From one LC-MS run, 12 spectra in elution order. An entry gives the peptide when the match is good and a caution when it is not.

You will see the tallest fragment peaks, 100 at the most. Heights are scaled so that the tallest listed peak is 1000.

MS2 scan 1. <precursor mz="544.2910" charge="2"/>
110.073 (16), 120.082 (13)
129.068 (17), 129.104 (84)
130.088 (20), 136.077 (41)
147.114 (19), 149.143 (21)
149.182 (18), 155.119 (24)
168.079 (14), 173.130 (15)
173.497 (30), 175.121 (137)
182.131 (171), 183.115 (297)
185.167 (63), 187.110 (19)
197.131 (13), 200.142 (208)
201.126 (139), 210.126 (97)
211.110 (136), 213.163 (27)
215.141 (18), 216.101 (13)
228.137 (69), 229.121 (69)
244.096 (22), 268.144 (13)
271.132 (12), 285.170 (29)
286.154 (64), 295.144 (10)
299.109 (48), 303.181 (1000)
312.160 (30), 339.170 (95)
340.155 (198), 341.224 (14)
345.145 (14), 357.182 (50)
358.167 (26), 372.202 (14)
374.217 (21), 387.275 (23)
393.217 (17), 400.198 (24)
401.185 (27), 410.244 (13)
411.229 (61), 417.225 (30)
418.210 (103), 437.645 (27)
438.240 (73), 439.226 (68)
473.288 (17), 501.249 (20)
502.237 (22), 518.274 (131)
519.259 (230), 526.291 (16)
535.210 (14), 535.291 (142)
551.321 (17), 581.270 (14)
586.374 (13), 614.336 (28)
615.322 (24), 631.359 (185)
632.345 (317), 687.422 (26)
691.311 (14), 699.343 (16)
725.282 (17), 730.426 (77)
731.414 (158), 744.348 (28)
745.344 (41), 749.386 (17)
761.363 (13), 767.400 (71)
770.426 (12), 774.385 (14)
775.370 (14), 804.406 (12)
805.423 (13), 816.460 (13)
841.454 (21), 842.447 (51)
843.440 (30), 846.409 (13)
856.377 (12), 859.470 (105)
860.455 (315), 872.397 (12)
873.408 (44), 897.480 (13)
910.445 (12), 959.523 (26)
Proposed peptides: {"QVEVLTN[+0.9840]QR": "firm"}
Fragment assignments:
- 303.181: y2
- 632.345: y5
- 860.455: y7
- 519.259: y4
- 200.142: a2
- 340.155: b3-NH3
- 731.414: y6
- 535.291: precursor-H2O++
- 201.126: int. VE-CO
- 175.121: y1
- 211.110: b2-NH3
- 418.210: y3
- 210.126: b2-H2O
- 339.170: b3-H2O
- 438.240: b4-H2O
- 767.400: b7-H2O
- 228.137: b2
- 229.121: int. VE
- 439.226: b4-NH3
- 286.154: y2-NH3
- 185.167: int. VL-CO
- 842.447: y7-H2O
- 357.182: b3
- 843.440: y7-NH3
- 285.170: y2-H2O
- 614.336: y5-H2O
- 401.185: y3-NH3
- 213.163: int. VL
- 959.523: y8
- 615.322: y5-NH3
- 400.198: y3-H2O
- 244.096: int. N[+0.9840]Q
- 502.237: y4-NH3
- 501.249: y4-H2O
- 215.141: int. LT
- 551.321: b5-H2O
- 345.145: int. TN[+0.9840]Q
- 216.101: int. N[+0.9840]Q-CO
- 197.131: int. LT-H2O

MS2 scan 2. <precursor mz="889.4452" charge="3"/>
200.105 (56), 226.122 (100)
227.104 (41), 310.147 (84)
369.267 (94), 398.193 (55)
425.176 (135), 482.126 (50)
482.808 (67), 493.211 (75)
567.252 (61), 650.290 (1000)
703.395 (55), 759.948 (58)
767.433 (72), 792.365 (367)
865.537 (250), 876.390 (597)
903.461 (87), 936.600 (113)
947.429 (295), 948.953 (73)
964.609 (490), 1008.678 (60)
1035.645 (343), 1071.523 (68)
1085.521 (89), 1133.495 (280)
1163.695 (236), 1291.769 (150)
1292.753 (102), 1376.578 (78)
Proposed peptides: {"VLRPQVTAVAQQNQGEAPEPQDM[+31.9898]K": "good"}
Fragment assignments:
- 650.290: y5
- 876.390: y7
- 964.609: b9
- 1035.645: b10
- 947.429: y8
- 1133.495: y10
- 865.537: b8
- 1291.769: b12
- 425.176: y3
- 226.122: int. PQ
- 369.267: b3
- 310.147: y2
- 767.433: b14++
- 482.808: b9++
- 567.252: y10++
- 200.105: int. AQ

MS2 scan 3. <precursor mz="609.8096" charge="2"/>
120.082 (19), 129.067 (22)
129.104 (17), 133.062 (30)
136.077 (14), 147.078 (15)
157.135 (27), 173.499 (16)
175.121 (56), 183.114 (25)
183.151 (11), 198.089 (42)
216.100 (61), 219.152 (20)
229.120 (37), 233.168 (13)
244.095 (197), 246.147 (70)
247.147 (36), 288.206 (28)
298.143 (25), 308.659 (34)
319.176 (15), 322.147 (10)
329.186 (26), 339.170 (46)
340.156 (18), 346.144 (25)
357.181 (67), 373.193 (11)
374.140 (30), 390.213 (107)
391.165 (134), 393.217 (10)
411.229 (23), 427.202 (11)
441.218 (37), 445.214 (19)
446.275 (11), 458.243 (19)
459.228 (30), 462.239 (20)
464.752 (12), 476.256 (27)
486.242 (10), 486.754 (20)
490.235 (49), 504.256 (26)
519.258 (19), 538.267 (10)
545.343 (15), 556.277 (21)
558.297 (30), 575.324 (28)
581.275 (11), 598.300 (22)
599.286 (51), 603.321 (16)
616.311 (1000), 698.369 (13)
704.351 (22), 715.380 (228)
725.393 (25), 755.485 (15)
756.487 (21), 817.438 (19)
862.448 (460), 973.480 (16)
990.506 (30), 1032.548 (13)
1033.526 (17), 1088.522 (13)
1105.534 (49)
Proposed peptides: {"LN[+0.9840]QFVPEAGSR": "firm"}
Fragment assignments:
- 616.311: y6
- 862.448: y8
- 715.380: y7
- 244.095: int. N[+0.9840]Q
- 391.165: int. N[+0.9840]QF
- 390.213: y4
- 357.181: b3
- 216.100: int. AGS
- 175.121: y1
- 599.286: y6-NH3
- 490.235: int. N[+0.9840]QFV
- 1105.534: y10
- 339.170: b3-H2O
- 198.089: int. AGS-H2O
- 229.120: b2
- 247.147: int. FV
- 308.659: y6++
- 990.506: y9
- 575.324: a5
- 476.256: a4
- 329.186: a3
- 504.256: b4
- 298.143: int. PEA
- 598.300: y6-H2O
- 129.067: int. AG
- 486.754: y9-H2O++
- 219.152: int. FV-CO
- 120.082: F immonium
- 519.258: y5
- 340.156: b3-NH3
- 973.480: y9-NH3
- 603.321: b5
- 319.176: y3
- 486.242: b4-H2O

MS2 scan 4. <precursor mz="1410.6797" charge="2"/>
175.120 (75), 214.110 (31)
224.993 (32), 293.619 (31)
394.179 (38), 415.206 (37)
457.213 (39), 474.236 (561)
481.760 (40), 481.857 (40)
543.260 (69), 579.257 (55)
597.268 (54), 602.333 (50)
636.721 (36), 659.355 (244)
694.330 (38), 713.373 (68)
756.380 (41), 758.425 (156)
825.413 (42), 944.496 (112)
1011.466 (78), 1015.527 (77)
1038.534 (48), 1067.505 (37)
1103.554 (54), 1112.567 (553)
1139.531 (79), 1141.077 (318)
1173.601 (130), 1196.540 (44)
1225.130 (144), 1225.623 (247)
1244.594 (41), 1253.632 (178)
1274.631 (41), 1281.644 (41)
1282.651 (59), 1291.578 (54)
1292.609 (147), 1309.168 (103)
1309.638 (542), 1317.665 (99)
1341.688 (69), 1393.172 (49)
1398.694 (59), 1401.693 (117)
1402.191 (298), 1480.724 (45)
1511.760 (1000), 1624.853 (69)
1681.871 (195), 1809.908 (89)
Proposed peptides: {"GEQGPAGPP[+15.9949]GFQGLP[+15.9949]GPAGTAGEVGKP[+15.9949]GER": "fair"}
Fragment assignments:
- 1511.760: y16
- 474.236: y4
- 1112.567: y23++
- 1309.638: b14
- 1141.077: y24++
- 1402.191: precursor-NH3++
- 1225.623: y26++ iso1
- 659.355: y6
- 1681.871: y18
- 1253.632: y27++
- 758.425: y7
- 1292.609: b14-NH3
- 1225.130: y26++
- 1173.601: y12
- 1401.693: precursor-H2O++
- 944.496: y9
- 1309.168: y28-NH3++
- 1317.665: y28++
- 1809.908: y19
- 1139.531: b12
- 1011.466: b11
- 1015.527: y10
- 175.120: y1
- 1341.688: y14
- 1624.853: y17
- 543.260: int. PP[+15.9949]GFQ
- 1282.651: a14 iso1
- 1398.694: y15
- 579.257: b7-H2O
- 597.268: b7
- 1103.554: y23-H2O++
- 602.333: y5
- 1196.540: b13
- 756.380: y16++
- 1281.644: a14
- 457.213: y4-NH3
- 694.330: b8
- 415.206: int. PP[+15.9949]GF

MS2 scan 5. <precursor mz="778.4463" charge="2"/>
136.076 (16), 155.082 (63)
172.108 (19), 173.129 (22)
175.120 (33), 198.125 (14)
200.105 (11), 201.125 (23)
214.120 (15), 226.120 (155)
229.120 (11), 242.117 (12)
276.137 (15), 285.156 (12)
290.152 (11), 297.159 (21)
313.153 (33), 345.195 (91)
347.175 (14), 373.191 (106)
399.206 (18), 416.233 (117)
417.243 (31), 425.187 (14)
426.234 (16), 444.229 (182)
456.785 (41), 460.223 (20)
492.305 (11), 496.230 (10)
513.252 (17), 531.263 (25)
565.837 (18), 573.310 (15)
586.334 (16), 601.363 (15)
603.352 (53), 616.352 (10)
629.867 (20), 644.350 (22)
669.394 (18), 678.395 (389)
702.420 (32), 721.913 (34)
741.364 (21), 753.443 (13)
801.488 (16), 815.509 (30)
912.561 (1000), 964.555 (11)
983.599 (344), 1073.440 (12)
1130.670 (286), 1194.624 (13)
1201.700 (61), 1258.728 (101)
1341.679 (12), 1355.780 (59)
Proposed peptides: {"ISPGAFAPLVK[+58.0055]LER": "fair"}
Fragment assignments:
- 912.561: y7
- 678.395: y12++
- 983.599: y8
- 1130.670: y9
- 444.229: int. PGAFA
- 226.120: int. PGA
- 373.191: int. PGAF
- 1258.728: y11
- 155.082: int. PG
- 1201.700: y10
- 1355.780: y12
- 603.352: y4
- 456.785: y7++
- 721.913: y13++
- 313.153: int. SPGA
- 175.120: y1
- 702.420: y5
- 815.509: y6
- 201.125: b2
- 173.129: a2
- 644.350: b7
- 629.867: y11++
- 669.394: y12-H2O++
- 565.837: y9++
- 426.234: b5
- 276.137: int. GAF
- 573.310: b6
- 601.363: y10++
- 347.175: int. GAFA
- 242.117: int. SPG
- 290.152: int. AFA
- 492.305: y8++
- 616.352: a7

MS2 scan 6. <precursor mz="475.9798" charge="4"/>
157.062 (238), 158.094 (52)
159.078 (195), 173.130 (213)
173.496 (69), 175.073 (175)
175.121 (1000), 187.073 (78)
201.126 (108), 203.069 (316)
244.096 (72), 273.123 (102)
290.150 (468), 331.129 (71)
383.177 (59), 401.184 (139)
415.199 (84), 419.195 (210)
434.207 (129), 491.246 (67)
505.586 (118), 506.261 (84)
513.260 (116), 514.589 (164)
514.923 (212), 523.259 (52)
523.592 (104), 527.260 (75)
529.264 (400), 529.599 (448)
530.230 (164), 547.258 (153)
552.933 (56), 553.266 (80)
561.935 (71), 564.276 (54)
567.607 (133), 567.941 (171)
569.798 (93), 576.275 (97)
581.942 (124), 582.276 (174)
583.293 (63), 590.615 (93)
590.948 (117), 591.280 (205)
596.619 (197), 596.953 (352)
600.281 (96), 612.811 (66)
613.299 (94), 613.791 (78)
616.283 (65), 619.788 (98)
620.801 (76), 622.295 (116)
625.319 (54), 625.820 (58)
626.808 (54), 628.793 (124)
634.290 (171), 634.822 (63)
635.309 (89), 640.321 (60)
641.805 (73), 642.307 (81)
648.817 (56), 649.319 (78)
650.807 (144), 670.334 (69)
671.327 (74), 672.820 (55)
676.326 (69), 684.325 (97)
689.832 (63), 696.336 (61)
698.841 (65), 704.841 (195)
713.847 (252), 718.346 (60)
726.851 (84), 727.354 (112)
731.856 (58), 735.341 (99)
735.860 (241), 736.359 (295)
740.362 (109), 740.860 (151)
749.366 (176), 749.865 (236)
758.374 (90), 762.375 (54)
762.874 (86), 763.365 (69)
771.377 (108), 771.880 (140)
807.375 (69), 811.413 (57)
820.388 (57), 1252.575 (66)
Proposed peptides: {"MLDAEDIVNTPK[+58.0055]PDER": "speculative"}
Fragment assignments:
- 175.121: y1
- 736.359: y12++ iso1
- 735.860: y12++
- 514.923: y13+++ iso1
- 419.195: y3
- 591.280: y15+++ iso2
- 514.589: y13+++
- 771.880: y13++ iso1
- 401.184: y3-H2O
- 590.948: y15+++ iso1
- 727.354: y12-NH3++
- 771.377: y13++
- 684.325: y5-H2O
- 590.615: y15+++
- 762.874: y13-NH3++
- 726.851: y12-H2O++
- 553.266: y14+++ iso1
- 671.327: y11++
- 820.388: y14-NH3++
- 552.933: y14+++
- 762.375: y13-H2O++
- 158.094: y1-NH3

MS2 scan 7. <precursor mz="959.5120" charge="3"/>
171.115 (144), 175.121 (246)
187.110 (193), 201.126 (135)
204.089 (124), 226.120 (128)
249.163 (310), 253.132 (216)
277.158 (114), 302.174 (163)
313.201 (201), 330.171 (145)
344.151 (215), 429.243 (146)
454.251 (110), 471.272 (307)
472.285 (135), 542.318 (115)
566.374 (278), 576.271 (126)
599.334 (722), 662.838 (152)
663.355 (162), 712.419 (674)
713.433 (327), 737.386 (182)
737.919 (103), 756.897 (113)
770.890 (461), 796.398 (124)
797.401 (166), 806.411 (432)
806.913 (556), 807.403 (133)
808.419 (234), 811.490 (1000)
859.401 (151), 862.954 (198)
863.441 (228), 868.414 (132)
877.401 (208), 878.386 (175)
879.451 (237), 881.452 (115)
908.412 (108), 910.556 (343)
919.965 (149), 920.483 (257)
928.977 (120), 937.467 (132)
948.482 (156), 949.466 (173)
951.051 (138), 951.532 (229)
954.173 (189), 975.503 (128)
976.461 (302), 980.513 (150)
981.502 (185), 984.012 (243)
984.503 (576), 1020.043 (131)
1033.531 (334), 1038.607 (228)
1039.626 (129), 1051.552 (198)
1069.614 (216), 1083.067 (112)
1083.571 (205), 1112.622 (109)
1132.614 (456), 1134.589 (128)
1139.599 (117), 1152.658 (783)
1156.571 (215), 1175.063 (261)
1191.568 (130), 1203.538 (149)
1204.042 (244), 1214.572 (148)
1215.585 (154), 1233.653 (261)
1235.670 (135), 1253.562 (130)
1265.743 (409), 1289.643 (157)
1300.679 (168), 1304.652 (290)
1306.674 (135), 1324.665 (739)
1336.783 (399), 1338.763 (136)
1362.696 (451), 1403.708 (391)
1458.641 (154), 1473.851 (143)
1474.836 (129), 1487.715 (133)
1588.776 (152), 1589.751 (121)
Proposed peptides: {"YLNS[+27.9949]FSHVGTGIVHAINQVVLGAPAGAR": "fair", "YLNSFS[+27.9949]HVGTGIVHAINQVVLGAPAGAR": "speculative"}
The site of the modification is ambiguous.
Fragment assignments under the best match:
- 811.490: y9
- 1152.658: y12
- 599.334: y7
- 712.419: y8
- 806.913: b15++ iso1
- 770.890: b14++
- 806.411: b15++
- 1265.743: y13
- 1336.783: y14
- 1403.708: b13
- 910.556: y10
- 1033.531: b19++
- 249.163: a2
- 471.272: y5
- 976.461: b8
- 1304.652: b12
- 175.121: y1
- 984.012: b18++
- 1038.607: y11
- 877.401: b7
- 1083.571: b20++ iso1
- 862.954: b16++
- 1300.679: y26++
- 797.401: b15-H2O++
- 919.965: b17++
- 1473.851: y15
- 951.051: y20++
- 1191.568: b11
- 975.503: b18-NH3++
- 226.120: int. GAP
- 1139.599: b21++
- 542.318: y6
- 277.158: b2
- 1083.067: b20++
- 454.251: y5-NH3
- 1112.622: y23++

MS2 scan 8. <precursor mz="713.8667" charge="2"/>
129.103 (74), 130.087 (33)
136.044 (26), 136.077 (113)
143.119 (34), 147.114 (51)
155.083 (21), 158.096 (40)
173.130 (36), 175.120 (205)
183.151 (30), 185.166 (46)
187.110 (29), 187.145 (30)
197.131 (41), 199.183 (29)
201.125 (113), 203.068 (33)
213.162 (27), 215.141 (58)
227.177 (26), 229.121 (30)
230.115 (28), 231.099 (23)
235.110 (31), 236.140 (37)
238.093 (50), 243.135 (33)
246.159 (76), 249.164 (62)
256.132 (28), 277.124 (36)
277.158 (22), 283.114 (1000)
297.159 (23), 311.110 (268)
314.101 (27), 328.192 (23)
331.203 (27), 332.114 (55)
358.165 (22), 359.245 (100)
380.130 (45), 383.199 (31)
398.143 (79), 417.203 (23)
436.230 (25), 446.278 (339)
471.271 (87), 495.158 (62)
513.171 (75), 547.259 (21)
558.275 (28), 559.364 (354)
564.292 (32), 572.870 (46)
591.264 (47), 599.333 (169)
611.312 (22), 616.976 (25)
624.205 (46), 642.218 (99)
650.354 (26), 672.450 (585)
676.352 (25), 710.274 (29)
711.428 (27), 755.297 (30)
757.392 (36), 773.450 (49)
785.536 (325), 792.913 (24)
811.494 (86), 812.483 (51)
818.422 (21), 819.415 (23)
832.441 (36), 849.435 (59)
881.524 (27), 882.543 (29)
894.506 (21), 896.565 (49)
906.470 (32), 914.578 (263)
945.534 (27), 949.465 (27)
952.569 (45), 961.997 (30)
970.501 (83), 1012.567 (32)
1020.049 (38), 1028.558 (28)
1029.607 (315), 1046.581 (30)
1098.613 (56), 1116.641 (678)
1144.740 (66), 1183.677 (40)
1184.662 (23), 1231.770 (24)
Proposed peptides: {"M[+31.9898]FSDEILLSLAR": "good"}
Fragment assignments:
- 283.114: a2
- 1116.641: y10
- 672.450: y6
- 559.364: y5
- 446.278: y4
- 785.536: y7
- 1029.607: y9
- 311.110: b2
- 914.578: y8
- 175.120: y1
- 201.125: int. LS
- 359.245: y3
- 642.218: b5
- 398.143: b3
- 246.159: y2
- 513.171: b4
- 495.158: b4-H2O
- 215.141: int. EI-CO
- 332.114: int. SDE
- 896.565: y8-H2O
- 624.205: b5-H2O
- 380.130: b3-H2O
- 158.096: y1-NH3
- 173.130: int. LS-CO
- 243.135: int. EI
- 203.068: int. SD
- 235.110: int. FS
- 755.297: b6
- 199.183: int. IL-CO
- 314.101: int. SDE-H2O
- 136.044: a1
- 227.177: int. IL
- 358.165: int. DEI

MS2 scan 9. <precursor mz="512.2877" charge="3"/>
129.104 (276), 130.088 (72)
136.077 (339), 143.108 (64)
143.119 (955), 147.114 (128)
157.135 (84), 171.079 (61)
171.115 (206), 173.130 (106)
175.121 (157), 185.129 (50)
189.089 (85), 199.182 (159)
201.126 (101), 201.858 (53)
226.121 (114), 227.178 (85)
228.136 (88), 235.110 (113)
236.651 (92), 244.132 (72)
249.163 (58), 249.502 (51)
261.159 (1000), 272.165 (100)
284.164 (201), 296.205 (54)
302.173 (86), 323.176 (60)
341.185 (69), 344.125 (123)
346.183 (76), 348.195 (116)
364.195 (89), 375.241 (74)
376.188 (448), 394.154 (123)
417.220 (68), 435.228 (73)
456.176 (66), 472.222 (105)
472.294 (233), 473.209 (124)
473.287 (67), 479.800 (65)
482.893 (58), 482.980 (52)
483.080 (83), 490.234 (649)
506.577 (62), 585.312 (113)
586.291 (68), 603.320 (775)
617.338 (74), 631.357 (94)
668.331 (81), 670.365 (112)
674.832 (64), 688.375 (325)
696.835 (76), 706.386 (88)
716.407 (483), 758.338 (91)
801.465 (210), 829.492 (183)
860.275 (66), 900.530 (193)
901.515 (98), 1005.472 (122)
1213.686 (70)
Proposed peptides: {"GLTSLYALILNN[+0.9840]NK": "good"}
Fragment assignments:
- 261.159: y2
- 143.119: a2
- 603.320: y5
- 490.234: y4
- 716.407: y6
- 376.188: y3
- 136.077: Y immonium
- 688.375: b7-H2O
- 129.104: y1-H2O
- 801.465: b8-H2O
- 171.115: b2
- 900.530: y8
- 829.492: y7
- 199.182: int. LI-CO
- 147.114: y1
- 473.209: y4-NH3
- 344.125: int. NN[+0.9840]N
- 348.195: int. LYA
- 235.110: int. YA
- 173.130: int. SL-CO
- 472.222: y4-H2O
- 201.126: int. SL
- 272.165: b3
- 364.195: int. SLY
- 706.386: b7
- 228.136: int. LN
- 189.089: int. TS
- 227.178: int. LI
- 346.183: int. SLY-H2O
- 617.338: b6-H2O
- 435.228: int. SLYA
- 244.132: y2-NH3
- 130.088: y1-NH3
- 341.185: b4-H2O
- 586.291: y5-NH3
- 171.079: int. TS-H2O

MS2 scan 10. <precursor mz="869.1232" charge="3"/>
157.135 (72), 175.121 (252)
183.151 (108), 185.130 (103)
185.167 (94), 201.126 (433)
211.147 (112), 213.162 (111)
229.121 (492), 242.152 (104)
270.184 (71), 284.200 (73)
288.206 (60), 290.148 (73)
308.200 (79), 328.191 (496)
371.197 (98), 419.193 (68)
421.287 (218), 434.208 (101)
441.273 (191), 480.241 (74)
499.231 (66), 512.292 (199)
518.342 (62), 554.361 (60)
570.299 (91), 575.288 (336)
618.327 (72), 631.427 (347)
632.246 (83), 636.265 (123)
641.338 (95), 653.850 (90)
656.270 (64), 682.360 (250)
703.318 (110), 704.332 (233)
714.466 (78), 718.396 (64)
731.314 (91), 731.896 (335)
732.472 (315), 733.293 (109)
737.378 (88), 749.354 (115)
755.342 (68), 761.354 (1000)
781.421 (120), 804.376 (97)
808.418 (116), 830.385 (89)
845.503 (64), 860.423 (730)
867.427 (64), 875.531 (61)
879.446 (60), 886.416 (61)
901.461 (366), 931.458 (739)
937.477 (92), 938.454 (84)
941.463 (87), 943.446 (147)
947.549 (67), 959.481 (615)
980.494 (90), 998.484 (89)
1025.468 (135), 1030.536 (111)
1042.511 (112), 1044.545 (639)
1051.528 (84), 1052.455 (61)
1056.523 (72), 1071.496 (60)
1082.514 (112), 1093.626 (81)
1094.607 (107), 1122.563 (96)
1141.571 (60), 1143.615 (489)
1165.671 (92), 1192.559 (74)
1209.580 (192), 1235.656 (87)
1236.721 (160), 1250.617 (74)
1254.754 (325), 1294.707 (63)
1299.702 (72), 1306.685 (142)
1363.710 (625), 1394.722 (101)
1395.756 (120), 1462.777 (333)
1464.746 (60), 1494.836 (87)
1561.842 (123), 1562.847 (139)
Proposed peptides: {"LPPLPITP[+15.9949]GM[+15.9949]EGAGVVIAVGEGVEDR": "fair"}
Fragment assignments:
- 761.354: y7
- 931.458: y9
- 860.423: y8
- 1044.545: y10
- 1363.710: b14
- 328.191: int. ITP[+15.9949]
- 229.121: int. VE
- 1143.615: y11
- 201.126: int. VE-CO
- 631.427: b6
- 575.288: y5
- 1462.777: b15
- 732.472: b7
- 175.121: y1
- 704.332: y6
- 421.287: b4
- 1306.685: b13
- 1562.847: b16 iso1
- 1561.842: b16
- 211.147: b2
- 213.162: int. VI
- 183.151: a2
- 185.130: int. IA
- 185.167: int. VI-CO
- 1235.656: b12
- 308.200: b3
- 714.466: b7-H2O
- 290.148: y2
- 284.200: int. VIA
- 1299.702: y13
- 157.135: int. IA-CO
- 419.193: y3
- 518.342: b5

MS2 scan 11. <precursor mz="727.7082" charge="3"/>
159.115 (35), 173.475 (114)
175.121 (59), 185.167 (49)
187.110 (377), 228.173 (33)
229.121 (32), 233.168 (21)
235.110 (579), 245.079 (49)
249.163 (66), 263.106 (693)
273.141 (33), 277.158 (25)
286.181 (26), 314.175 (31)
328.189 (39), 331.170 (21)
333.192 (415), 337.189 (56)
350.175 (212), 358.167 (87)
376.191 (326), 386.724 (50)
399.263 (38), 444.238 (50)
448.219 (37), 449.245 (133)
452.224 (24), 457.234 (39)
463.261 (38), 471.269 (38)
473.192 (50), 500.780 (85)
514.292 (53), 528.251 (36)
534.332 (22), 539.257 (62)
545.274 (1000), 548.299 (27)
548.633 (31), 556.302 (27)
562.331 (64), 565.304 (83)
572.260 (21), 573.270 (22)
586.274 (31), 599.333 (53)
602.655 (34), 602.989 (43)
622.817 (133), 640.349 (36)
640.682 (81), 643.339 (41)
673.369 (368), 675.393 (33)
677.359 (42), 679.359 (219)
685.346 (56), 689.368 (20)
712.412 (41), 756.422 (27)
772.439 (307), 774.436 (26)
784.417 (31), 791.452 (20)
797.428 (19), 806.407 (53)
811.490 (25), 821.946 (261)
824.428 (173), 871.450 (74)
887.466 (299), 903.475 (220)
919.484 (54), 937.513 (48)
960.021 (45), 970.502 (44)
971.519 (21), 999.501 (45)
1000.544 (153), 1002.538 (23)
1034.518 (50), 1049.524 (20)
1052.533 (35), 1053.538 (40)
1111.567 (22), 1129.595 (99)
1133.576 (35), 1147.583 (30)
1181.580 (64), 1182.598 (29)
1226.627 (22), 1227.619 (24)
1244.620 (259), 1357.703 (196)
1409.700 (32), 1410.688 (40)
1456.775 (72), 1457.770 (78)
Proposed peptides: {"DFLYK[+58.0055]VIDELDVKPDGTR": "fair"}
Fragment assignments:
- 545.274: y5
- 263.106: b2
- 235.110: a2
- 333.192: y3
- 673.369: y6
- 376.191: b3
- 772.439: y7
- 887.466: y8
- 821.946: y14++
- 1244.620: y11
- 903.475: y15++
- 679.359: y12++
- 350.175: int. YK[+58.0055]
- 1357.703: y12
- 824.428: b6
- 1000.544: y9
- 622.817: y11++
- 449.245: int. YK[+58.0055]V
- 1129.595: y10
- 358.167: int. IDE
- 500.780: y9++
- 565.304: y10++
- 640.682: y16+++ iso1
- 1457.770: y13 iso1
- 1456.775: y13
- 249.163: int. LY-CO
- 562.331: int. LYK[+58.0055]V
- 1181.580: b9
- 539.257: b4
- 175.121: y1
- 337.189: y6++
- 514.292: int. K[+58.0055]VID
- 473.192: int. DELD
- 386.724: y7++
- 444.238: y8++
- 245.079: int. DE
- 937.513: b7
- 960.021: y16++
- 602.989: y15+++ iso1
- 1053.538: b8 iso1
- 457.234: int. VIDE
- 328.189: int. VID
- 463.261: int. LYK[+58.0055]
- 399.263: int. K[+58.0055]VI
- 448.219: y4
- 528.251: y5-NH3
- 640.349: y16+++
- 1052.533: b8
- 602.655: y15+++
- 228.173: int. VK
- 273.141: y5++
- 229.121: int. ID
- 1409.700: b11
- 556.302: y10-H2O++
- 286.181: int. K[+58.0055]V
- 277.158: int. LY
- 689.368: y17+++

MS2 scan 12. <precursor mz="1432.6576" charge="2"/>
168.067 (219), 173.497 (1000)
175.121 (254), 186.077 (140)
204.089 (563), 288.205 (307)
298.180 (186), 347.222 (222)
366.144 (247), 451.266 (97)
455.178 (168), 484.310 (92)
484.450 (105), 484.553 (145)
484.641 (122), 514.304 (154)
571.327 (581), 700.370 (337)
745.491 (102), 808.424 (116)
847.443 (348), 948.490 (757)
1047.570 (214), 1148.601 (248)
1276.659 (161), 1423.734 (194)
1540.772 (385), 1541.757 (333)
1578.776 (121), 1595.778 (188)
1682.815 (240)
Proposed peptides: {"TLTYFNYDYSGDFQTVTFEGPEIR via the M+1 peak": "good", "TLTYFN[+0.9840]YDYSGDFQTVTFEGPEIR": "speculative"}
A deamidated peptide is hard to tell from a heavier isotope of the unmodified one.
Fragment assignments under the best match:
- 948.490: y8
- 571.327: y5
- 847.443: y7
- 700.370: y6
- 288.205: y2
- 175.121: y1
- 1148.601: y10
- 1682.815: y15
- 1047.570: y9
- 1423.734: y12
- 1595.778: y14
- 298.180: b3-H2O
- 1276.659: y11
- 514.304: y4
- 1578.776: y14-NH3

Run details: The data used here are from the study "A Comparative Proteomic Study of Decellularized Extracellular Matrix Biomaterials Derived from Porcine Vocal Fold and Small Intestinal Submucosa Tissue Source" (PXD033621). The material is from Sus scrofa. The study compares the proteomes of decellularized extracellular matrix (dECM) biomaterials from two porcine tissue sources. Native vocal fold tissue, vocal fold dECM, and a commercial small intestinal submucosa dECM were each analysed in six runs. Experimental condition: material: small intestinal submucosa; treatment: decellularized (commercial). For digestion, trypsin was used. Analysis was carried out on Orbitrap Fusion.